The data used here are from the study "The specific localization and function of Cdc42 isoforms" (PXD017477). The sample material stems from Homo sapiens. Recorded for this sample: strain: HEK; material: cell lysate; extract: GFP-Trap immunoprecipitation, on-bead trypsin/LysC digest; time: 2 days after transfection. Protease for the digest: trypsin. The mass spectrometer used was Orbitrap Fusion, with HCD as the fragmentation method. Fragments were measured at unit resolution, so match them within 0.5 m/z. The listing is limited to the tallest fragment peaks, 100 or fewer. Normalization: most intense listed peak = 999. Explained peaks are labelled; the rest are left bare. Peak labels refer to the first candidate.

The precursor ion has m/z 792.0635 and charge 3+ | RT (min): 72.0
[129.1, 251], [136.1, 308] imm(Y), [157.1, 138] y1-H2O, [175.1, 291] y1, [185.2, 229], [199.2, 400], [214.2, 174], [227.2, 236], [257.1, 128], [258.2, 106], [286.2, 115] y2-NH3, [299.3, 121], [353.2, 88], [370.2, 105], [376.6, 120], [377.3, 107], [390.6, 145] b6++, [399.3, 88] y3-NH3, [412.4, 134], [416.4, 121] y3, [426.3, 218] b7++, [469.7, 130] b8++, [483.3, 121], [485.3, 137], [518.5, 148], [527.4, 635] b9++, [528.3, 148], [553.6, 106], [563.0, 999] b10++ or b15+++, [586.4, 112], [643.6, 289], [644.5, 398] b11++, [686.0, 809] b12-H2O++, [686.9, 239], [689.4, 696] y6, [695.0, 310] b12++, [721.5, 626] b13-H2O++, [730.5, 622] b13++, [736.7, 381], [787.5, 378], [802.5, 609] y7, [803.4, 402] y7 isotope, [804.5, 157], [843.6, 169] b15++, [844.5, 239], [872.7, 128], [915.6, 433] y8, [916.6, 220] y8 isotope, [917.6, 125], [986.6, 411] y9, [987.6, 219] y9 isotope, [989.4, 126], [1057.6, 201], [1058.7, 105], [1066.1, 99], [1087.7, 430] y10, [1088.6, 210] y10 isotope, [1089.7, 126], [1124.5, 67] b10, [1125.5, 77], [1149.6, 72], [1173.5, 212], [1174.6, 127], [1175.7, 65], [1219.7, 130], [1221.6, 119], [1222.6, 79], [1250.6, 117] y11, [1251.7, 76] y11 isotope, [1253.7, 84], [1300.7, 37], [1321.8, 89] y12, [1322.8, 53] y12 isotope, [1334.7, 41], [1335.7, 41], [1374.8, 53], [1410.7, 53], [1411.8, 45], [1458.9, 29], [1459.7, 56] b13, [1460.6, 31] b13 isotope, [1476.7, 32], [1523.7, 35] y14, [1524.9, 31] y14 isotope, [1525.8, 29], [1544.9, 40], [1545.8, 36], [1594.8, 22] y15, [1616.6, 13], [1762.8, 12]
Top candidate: NREQDHASDAYTALLSSVLQR
Certainty: 0.99
Mods: none
Elemental formula: C99H160N32O36
Theoretical neutral mass: 2373.1673 Da
Precursor error: +0.6 ppm
Cleavages seen: 12 of 20
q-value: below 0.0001
From protein: DNA polymerase epsilon catalytic subunit A (POLE, Q07864)
Location: 177-197
Taxon: Homo sapiens
Measured neutral mass: 2373.169 Da
Order not fixed by the main ion series: N1-H6, S16-V18, L19-Q20